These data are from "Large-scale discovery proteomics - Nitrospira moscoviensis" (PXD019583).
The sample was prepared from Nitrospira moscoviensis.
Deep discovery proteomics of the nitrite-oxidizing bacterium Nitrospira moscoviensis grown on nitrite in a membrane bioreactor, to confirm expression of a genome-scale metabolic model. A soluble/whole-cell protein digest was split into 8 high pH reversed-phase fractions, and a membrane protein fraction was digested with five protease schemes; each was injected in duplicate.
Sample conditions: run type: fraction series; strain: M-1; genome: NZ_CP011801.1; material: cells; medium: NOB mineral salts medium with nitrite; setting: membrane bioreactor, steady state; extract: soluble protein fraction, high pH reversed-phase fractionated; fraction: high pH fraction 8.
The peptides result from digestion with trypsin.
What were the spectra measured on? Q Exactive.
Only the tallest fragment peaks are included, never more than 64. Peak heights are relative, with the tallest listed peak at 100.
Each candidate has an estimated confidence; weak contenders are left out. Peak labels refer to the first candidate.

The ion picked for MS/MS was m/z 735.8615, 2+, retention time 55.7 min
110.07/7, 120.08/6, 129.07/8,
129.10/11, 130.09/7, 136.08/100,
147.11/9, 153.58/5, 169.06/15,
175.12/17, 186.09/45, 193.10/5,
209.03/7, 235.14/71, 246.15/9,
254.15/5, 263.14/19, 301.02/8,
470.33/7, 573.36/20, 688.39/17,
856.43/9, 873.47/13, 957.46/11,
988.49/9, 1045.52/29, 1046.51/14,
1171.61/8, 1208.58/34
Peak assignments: 175.12 y(1); 246.15 y(2); 573.36 y(5); 688.39 y(6); 873.47 y(8); 988.49 y(9); 1045.52 y(10); 1208.58 y(11); 263.14 b(2); 856.43 y(8)-NH3; 235.14 a(2); 186.09 internal NA; 136.08 immonium Y
Likeliest peptide: YVYGDNADTLIAR
Assignment confidence: 99%
Could also be: -
Modified residues: none
Molecular formula: C65H99N17O22
Calculated mass: 1469.7151 Da
Explained intensity: 75%
Cleavages seen: 8 of 12
Source protein: DUF481 domain-containing protein (NITMOv2_0200, A0A0K2G6T4)
Organism: Nitrospira moscoviensis
Observed mass: 1469.708 Da